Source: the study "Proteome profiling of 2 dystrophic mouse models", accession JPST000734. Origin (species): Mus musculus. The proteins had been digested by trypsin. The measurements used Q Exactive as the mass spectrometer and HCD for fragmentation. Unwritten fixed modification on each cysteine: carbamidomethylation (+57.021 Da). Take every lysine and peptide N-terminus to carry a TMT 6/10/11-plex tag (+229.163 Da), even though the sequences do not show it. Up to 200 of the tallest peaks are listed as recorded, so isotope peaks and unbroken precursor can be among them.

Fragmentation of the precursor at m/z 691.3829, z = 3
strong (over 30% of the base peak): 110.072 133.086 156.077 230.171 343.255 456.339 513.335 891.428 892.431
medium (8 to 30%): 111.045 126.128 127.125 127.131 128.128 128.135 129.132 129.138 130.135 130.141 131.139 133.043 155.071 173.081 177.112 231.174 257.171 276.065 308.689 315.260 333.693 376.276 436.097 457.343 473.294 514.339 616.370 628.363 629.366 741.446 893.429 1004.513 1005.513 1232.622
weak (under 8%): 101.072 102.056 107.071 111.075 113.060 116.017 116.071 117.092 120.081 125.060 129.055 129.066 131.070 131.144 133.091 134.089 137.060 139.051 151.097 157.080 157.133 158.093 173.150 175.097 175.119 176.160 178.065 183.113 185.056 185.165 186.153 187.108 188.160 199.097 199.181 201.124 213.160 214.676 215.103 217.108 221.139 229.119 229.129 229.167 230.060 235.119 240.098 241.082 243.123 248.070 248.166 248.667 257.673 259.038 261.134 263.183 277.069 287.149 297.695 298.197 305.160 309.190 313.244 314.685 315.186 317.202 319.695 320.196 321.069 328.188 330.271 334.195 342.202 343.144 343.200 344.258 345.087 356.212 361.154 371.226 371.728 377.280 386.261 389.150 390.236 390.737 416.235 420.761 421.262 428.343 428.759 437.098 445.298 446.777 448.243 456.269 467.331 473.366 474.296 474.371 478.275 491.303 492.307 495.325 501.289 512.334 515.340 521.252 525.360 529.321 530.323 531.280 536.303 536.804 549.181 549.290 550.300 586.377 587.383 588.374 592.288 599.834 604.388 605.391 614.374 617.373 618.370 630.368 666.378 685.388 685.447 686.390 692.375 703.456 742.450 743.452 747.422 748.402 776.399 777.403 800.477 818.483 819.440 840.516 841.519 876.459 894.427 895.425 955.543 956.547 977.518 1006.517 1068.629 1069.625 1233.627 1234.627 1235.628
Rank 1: LICCDILDVLDKH
Chance of being right: 0.99
Alternatives: none
PTMs: only the fixed ones | Molecular formula: C85[13C]8H156N20[15N]2O26S2 | Monoisotopic mass: 2071.1212 Da | Precursor mass error: +2.8 ppm | Explained intensity: 69% | Backbone bonds with an ion: 12 of 12 | Protein match: 14-3-3 protein epsilon (Ywhae, P62259) | Order not fixed by the main ion series: none
Ion assignments:
mz,ion
110.072,Imm-H
111.075,Imm-H M+1
126.128,reporter ion
127.125,reporter ion
127.131,reporter ion
128.128,reporter ion
128.135,reporter ion
129.132,reporter ion
129.138,reporter ion
130.135,reporter ion
130.141,reporter ion
131.139,reporter ion
131.144,reporter ion
133.043,Imm-C(cam)
156.077,y1
157.080,y1 M+1
185.165,internal VL-CO
187.108,internal DV-CO
201.124,internal DI-CO
213.160,internal VL
215.103,internal DV
229.119,internal DI
230.171,tag ion
231.174,tag ion M+1
248.070,internal CD-CO
257.171,y2^2+
257.673,y2^2+ M+1
276.065,internal CD
277.069,internal CD M+1
314.685,y3^2+
315.186,y3^2+ M+1
315.260,a1
321.069,internal CC
328.188,internal LDV
342.202,internal DIL
343.255,b1
344.258,b1 M+1
371.226,y4^2+
371.728,y4^2+ M+1
389.150,internal CDI
420.761,y5^2+
421.262,y5^2+ M+1
428.343,a2
436.097,internal CCD
437.098,internal CCD M+1
445.298,internal DK-CO
456.339,b2
457.343,b2 M+1
473.294,internal DK
474.296,internal DK M+1
478.275,y6^2+
495.325,y2-H2O
513.335,y2
514.339,y2 M+1
515.340,y2 M+2
549.181,internal ICCD
586.377,internal LDK
587.383,internal LDK M+1
588.374,a3
616.370,b3
617.373,b3 M+1
628.363,y3
629.366,y3 M+1
630.368,y3 M+2
685.447,internal VLDK
741.446,y4
742.450,y4 M+1
743.452,y4 M+2
748.402,a4
776.399,b4
777.403,b4 M+1
840.516,y5
841.519,y5 M+1
891.428,b5
892.431,b5 M+1
893.429,b5 M+2
894.427,b5 M+3
955.543,y6
956.547,y6 M+1
1004.513,b6
1005.513,b6 M+1
1006.517,b6 M+2
1068.629,y7
1069.625,y7 M+1
1232.622,b8
1233.627,b8 M+1
1234.627,b8 M+2
1235.628,b8 M+3